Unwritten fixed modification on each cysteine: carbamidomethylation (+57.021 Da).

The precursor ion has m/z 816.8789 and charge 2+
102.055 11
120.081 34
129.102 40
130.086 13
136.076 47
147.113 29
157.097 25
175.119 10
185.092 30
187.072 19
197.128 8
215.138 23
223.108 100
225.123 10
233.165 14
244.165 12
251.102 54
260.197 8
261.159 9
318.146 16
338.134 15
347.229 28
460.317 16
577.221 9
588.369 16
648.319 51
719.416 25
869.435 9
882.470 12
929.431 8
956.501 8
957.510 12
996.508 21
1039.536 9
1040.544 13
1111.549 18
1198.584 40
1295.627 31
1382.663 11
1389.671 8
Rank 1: SYSPSDNYMQLSLK
Est. probability: 99%
Share of listed intensity explained: 73% | Bonds covered: 12 of 13 | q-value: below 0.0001 | Neutral mass: 1631.743 Da | Order not fixed by the main ion series: S1-Y2
Matched peaks: [(129.10, "y1-H2O"), (130.09, "y1-NH3"), (136.08, "imm(Y)"), (147.11, "y1"), (157.10, "internal SP-CO"), (185.09, "internal SP"), (223.11, "a2"), (251.10, "b2"), (260.20, "y2"), (338.13, "b3"), (347.23, "y3"), (460.32, "y4"), (577.22, "internal PSDNY"), (588.37, "y5"), (648.32, "y11 2+"), (719.42, "y6"), (882.47, "y7"), (996.51, "y8"), (1111.55, "y9"), (1198.58, "y10"), (1295.63, "y11"), (1382.66, "y12")]

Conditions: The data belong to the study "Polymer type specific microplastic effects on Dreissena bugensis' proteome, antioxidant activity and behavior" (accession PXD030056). The sample derives from Dreissena rostriformis bugensis. Sample conditions: material: digestive gland. Enzymatic digestion was performed using trypsin. MS/MS acquired on Q Exactive HF-X.